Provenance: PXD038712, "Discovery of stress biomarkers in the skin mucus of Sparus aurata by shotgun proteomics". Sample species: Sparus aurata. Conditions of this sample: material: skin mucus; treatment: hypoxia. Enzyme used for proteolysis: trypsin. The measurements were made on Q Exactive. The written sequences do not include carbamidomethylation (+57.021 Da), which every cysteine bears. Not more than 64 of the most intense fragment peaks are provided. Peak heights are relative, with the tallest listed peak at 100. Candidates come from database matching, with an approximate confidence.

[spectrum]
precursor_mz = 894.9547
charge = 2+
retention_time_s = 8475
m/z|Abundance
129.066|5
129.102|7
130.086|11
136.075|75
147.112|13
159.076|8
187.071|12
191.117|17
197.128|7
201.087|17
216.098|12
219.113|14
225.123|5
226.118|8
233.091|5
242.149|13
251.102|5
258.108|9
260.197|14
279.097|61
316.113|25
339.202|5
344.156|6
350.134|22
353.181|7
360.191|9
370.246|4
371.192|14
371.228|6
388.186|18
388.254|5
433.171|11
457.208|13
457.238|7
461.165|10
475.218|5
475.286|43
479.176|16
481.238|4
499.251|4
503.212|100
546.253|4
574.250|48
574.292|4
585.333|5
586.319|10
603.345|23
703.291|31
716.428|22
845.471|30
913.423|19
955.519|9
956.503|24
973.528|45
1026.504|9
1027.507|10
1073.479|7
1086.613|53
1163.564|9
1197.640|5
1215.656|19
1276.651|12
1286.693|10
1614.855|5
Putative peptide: [Gln->pyro-Glu]-QIYDAEIQELQSQIK
Conf.: 0.99
Modifications: cyclisation to pyroglutamate on the N-terminus; Molecular formula: C79H125N19O28; Monoisotopic mass: 1787.8941 Da; Precursor error: +0.4 ppm; Matched intensity: 85%; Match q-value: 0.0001; Source protein: Keratin, type II cytoskeletal 8-like (LOC115583920, A0A671XHD7); Protein positions: 295-309; Organism: Sparus aurata; Order not shown by the fragments: Q1-I2
Annotated peaks:
- 129.102: y1-H2O
- 130.086: y1-NH3
- 136.075: Imm-Y
- 147.112: y1
- 159.076: int(DA-CO)
- 187.071: int(DA)
- 197.128: a2
- 201.087: int(AE)
- 216.098: int(QS)
- 225.123: b2
- 242.149: int(IQ)
- 251.102: int(YD-CO)
- 258.108: int(QE)
- 260.197: y2
- 279.097: int(YD)
- 316.113: int(DAE)
- 344.156: int(QSQ)
- 350.134: int(YDA)
- 353.181: int(EIQ-H2O)
- 360.191: a3
- 370.246: y3-H2O
- 371.192: int(EIQ)
- 371.228: y3-NH3
- 388.186: b3
- 388.254: y3
- 457.238: int(LQSQ)
- 475.218: a4
- 475.286: y4
- 479.176: int(YDAE)
- 499.251: int(QELQ)
- 503.212: b4
- 546.253: a5
- 574.250: b5
- 585.333: y5-H2O
- 586.319: y5-NH3
- 603.345: y5
- 703.291: b6
- 716.428: y6
- 845.471: y7
- 955.519: y8-H2O
- 956.503: y8-NH3
- 973.528: y8
- 1073.479: b9
- 1086.613: y9
- 1197.640: y10-H2O
- 1215.656: y10
- 1286.693: y11
Likely interfering peptide: AFVQMCESNPQILHLPEMSFFR/3 at m/z 894.42, with b2 219.113, y7 913.423, y8 1026.504, y9 1163.564, y10 1276.651